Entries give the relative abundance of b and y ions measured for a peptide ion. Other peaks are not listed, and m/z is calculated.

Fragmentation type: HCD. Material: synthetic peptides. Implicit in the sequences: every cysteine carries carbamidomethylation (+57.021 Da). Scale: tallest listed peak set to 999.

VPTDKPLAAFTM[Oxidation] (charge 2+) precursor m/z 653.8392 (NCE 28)
pic 166.053 intensité 659 = y(1)
pic 197.128 intensité 130 = b(2)
pic 267.101 intensité 999 = y(2)
pic 298.176 intensité 30 = b(3)
pic 413.203 intensité 50 = b(4)
pic 414.169 intensité 260 = y(3)
pic 447.258 intensité 30 = b(9)++
pic 485.206 intensité 90 = y(4)
pic 520.792 intensité 70 = b(10)++
pic 541.298 intensité 100 = b(5)
pic 556.244 intensité 50 = y(5)
pic 571.316 intensité 90 = b(11)++
pic 604.305 intensité 799 = y(11)++
pic 751.435 intensité 70 = b(7)
pic 766.380 intensité 90 = y(7)
pic 822.472 intensité 120 = b(8)
pic 893.509 intensité 230 = b(9)
pic 1009.502 intensité 40 = y(9)
pic 1040.578 intensité 350 = b(10)
pic 1110.550 intensité 150 = y(10)
pic 1141.625 intensité 160 = b(11)
pic 1207.603 intensité 50 = y(11)

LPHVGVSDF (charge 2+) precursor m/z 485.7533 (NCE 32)
pic 166.086 intensité 999 = y(1)
pic 211.144 intensité 50 = b(2)
pic 281.113 intensité 280 = y(2)
pic 348.203 intensité 220 = b(3)
pic 368.145 intensité 20 = y(3)
pic 403.214 intensité 40 = b(8)++
pic 447.271 intensité 140 = b(4)
pic 504.293 intensité 120 = b(5)
pic 603.361 intensité 200 = b(6)
pic 690.393 intensité 80 = b(7)
pic 805.420 intensité 300 = b(8)
pic 857.415 intensité 100 = y(8)

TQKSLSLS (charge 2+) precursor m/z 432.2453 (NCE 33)
pic 106.050 intensité 999 = y(1)
pic 219.134 intensité 350 = y(2)
pic 230.114 intensité 629 = b(2)
pic 306.166 intensité 40 = y(3)
pic 323.182 intensité 80 = b(6)++
pic 358.208 intensité 100 = b(3)
pic 445.241 intensité 250 = b(4)
pic 506.282 intensité 20 = y(5)
pic 558.325 intensité 180 = b(5)
pic 634.377 intensité 509 = y(6)
pic 645.357 intensité 689 = b(6)
pic 758.441 intensité 60 = b(7)
pic 762.436 intensité 50 = y(7)

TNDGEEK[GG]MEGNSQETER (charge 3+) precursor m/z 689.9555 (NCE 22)
pic 175.119 intensité 40 = y(1)
pic 216.098 intensité 380 = b(2)
pic 304.162 intensité 30 = y(2)
pic 331.125 intensité 160 = b(3)
pic 331.659 intensité 20 = y(5)++
pic 375.175 intensité 80 = y(6)++
pic 388.146 intensité 30 = b(4)
pic 405.209 intensité 140 = y(3)
pic 432.196 intensité 50 = y(7)++
pic 444.688 intensité 20 = b(7)++
pic 460.707 intensité 70 = y(8)++
pic 510.209 intensité 20 = b(8)++
pic 517.189 intensité 80 = b(5)
pic 525.228 intensité 80 = y(9)++
pic 534.252 intensité 230 = y(4)
pic 574.730 intensité 110 = b(9)++
pic 590.749 intensité 130 = y(10)++
pic 603.241 intensité 30 = b(10)++
pic 646.231 intensité 90 = b(6)
pic 660.262 intensité 70 = b(11)++
pic 662.310 intensité 230 = y(5)
pic 703.778 intensité 110 = b(12)++
pic 711.818 intensité 210 = y(11)++
pic 749.342 intensité 270 = y(6)
pic 776.339 intensité 250 = y(12)++
pic 832.329 intensité 70 = b(14)++
pic 840.860 intensité 80 = y(13)++
pic 863.385 intensité 100 = y(7)
pic 869.371 intensité 420 = y(14)++
pic 888.369 intensité 80 = b(7)
pic 920.407 intensité 370 = y(8)
pic 926.884 intensité 999 = y(15)++
pic 983.906 intensité 100 = y(16)++
pic 1019.410 intensité 60 = b(8)
pic 1049.449 intensité 150 = y(9)
pic 1148.452 intensité 50 = b(9)
pic 1180.490 intensité 50 = y(10)
pic 1205.474 intensité 30 = b(10)

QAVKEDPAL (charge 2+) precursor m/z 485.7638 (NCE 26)
pic 132.102 intensité 999 = y(1)
pic 200.103 intensité 182 = b(2)
pic 203.139 intensité 169 = y(2)
pic 299.171 intensité 65 = b(3)
pic 300.192 intensité 558 = y(3)
pic 384.698 intensité 169 = b(7)++
pic 415.219 intensité 52 = y(4)
pic 420.217 intensité 428 = b(8)++
pic 544.261 intensité 26 = y(5)
pic 556.309 intensité 26 = b(5)
pic 671.336 intensité 182 = b(6)
pic 672.356 intensité 298 = y(6)
pic 768.389 intensité 52 = b(7)
pic 771.425 intensité 441 = y(7)
pic 839.426 intensité 324 = b(8)
pic 842.462 intensité 117 = y(8)

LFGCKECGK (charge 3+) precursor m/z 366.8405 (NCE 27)
pic 147.113 intensité 50 = y(1)
pic 204.134 intensité 80 = y(2)
pic 261.160 intensité 30 = b(2)
pic 311.155 intensité 30 = y(5)++
pic 364.165 intensité 150 = y(3)
pic 391.170 intensité 230 = y(6)++
pic 419.681 intensité 779 = y(7)++
pic 493.208 intensité 999 = y(4)
pic 621.302 intensité 280 = y(5)
pic 781.333 intensité 70 = y(6)
pic 838.355 intensité 130 = y(7)

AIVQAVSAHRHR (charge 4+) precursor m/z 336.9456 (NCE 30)
pic 175.119 intensité 619 = y(1)
pic 185.128 intensité 90 = b(2)
pic 284.197 intensité 60 = b(3)
pic 303.173 intensité 60 = y(4)++
pic 312.178 intensité 140 = y(2)
pic 338.691 intensité 120 = y(5)++
pic 382.207 intensité 999 = y(6)++
pic 412.255 intensité 90 = b(4)
pic 431.741 intensité 250 = y(7)++
pic 467.260 intensité 380 = y(8)++
pic 483.293 intensité 50 = b(5)
pic 531.289 intensité 310 = y(9)++

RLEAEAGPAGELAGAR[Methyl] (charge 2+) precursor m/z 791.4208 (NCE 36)
pic 189.135 intensité 969 = y(1)
pic 270.192 intensité 60 = b(2)
pic 317.193 intensité 60 = y(3)
pic 399.235 intensité 450 = b(3)
pic 412.717 intensité 100 = b(8)++
pic 448.235 intensité 110 = b(9)++
pic 470.272 intensité 90 = b(4)
pic 501.314 intensité 440 = y(5)
pic 541.267 intensité 100 = b(11)++
pic 597.809 intensité 70 = b(12)++
pic 599.315 intensité 509 = b(5)
pic 633.328 intensité 90 = b(13)++
pic 670.352 intensité 190 = b(6)
pic 687.378 intensité 70 = y(7)
pic 727.373 intensité 440 = b(7)
pic 855.468 intensité 350 = y(9)
pic 895.463 intensité 370 = b(9)
pic 912.490 intensité 440 = y(10)
pic 952.485 intensité 260 = b(10)
pic 983.527 intensité 769 = y(11)
pic 1081.527 intensité 999 = b(11)
pic 1112.569 intensité 190 = y(12)
pic 1183.607 intensité 440 = y(13)
pic 1194.611 intensité 230 = b(12)
pic 1265.648 intensité 180 = b(13)
pic 1312.649 intensité 270 = y(14)
pic 1322.670 intensité 260 = b(14)
pic 1393.707 intensité 280 = b(15)
pic 1425.733 intensité 190 = y(15)

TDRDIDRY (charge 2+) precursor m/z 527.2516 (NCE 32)
pic 182.081 intensité 250 = y(1)
pic 217.082 intensité 125 = b(2)
pic 338.182 intensité 749 = y(2)
pic 373.183 intensité 83 = b(3)
pic 419.214 intensité 999 = y(6)++
pic 436.715 intensité 291 = b(7)++
pic 453.209 intensité 125 = y(3)
pic 476.728 intensité 83 = y(7)++
pic 488.210 intensité 375 = b(4)
pic 566.293 intensité 375 = y(4)
pic 601.294 intensité 125 = b(5)
pic 681.320 intensité 333 = y(5)
pic 716.321 intensité 833 = b(6)

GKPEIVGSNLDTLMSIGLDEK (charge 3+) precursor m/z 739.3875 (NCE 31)
pic 147.113 intensité 110 = y(1)
pic 186.124 intensité 290 = b(2)
pic 276.155 intensité 260 = y(2)
pic 391.182 intensité 290 = y(3)
pic 412.219 intensité 40 = b(4)
pic 498.280 intensité 20 = b(10)++
pic 504.266 intensité 140 = y(4)
pic 525.303 intensité 140 = b(5)
pic 555.793 intensité 20 = b(11)++
pic 561.288 intensité 759 = y(5)
pic 606.317 intensité 80 = b(12)++
pic 624.372 intensité 160 = b(6)
pic 662.859 intensité 30 = b(13)++
pic 674.372 intensité 350 = y(6)
pic 681.393 intensité 40 = b(7)
pic 761.404 intensité 999 = y(7)
pic 768.425 intensité 50 = b(8)
pic 882.468 intensité 260 = b(9)
pic 892.444 intensité 949 = y(8)
pic 995.552 intensité 90 = b(10)
pic 1005.529 intensité 200 = y(9)
pic 1106.576 intensité 170 = y(10)
pic 1110.579 intensité 130 = b(11)
pic 1211.627 intensité 140 = b(12)
pic 1221.603 intensité 150 = y(11)
pic 1324.711 intensité 60 = b(13)

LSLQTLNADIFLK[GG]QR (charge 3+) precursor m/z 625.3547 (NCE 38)
pic 175.119 intensité 330 = y(1)
pic 201.123 intensité 500 = b(2)
pic 303.178 intensité 529 = y(2)
pic 403.238 intensité 70 = y(5)++
pic 442.266 intensité 40 = b(4)
pic 543.314 intensité 90 = b(5)
pic 545.315 intensité 659 = y(3)
pic 658.399 intensité 819 = y(4)
pic 805.468 intensité 999 = y(5)
pic 918.552 intensité 390 = y(6)
pic 956.505 intensité 60 = b(9)
pic 1033.579 intensité 350 = y(7)
pic 1104.616 intensité 240 = y(8)
pic 1218.659 intensité 290 = y(9)
pic 1331.743 intensité 50 = y(10)
pic 1432.791 intensité 70 = y(11)